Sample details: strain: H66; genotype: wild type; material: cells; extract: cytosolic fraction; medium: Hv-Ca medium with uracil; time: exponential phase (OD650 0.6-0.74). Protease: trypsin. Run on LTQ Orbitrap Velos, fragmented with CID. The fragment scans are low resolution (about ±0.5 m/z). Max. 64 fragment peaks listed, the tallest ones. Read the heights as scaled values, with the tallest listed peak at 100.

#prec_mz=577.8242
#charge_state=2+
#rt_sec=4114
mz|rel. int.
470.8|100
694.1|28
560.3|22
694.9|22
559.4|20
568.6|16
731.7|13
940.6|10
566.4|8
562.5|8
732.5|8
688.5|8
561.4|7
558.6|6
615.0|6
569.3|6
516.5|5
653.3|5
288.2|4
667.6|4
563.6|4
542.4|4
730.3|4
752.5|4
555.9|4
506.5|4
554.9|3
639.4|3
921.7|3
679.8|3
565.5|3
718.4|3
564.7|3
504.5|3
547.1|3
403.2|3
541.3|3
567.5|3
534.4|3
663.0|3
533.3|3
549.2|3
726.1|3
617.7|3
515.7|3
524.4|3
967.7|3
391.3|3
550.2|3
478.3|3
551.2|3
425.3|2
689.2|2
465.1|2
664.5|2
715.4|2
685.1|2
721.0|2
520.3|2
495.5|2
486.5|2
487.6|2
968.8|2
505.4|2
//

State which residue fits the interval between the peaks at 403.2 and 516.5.
That is a gap of 113.3, so it matches leucine or isoleucine (L/I) (residue mass 113.1).

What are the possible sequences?
* DVPLDVIDIR (prob. 99%)

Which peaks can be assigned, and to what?
y2 288.2
y3 403.2
y4 516.5
y8 940.6
y8++ 470.8
b4 425.3
b6 639.4
b7 752.5
parent-H2O++ 568.6

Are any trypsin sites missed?
Count: 0.

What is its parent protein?
UPF0212 protein FQA18_01960 (FQA18_01960, A0A558GES0), residues 102 to 111.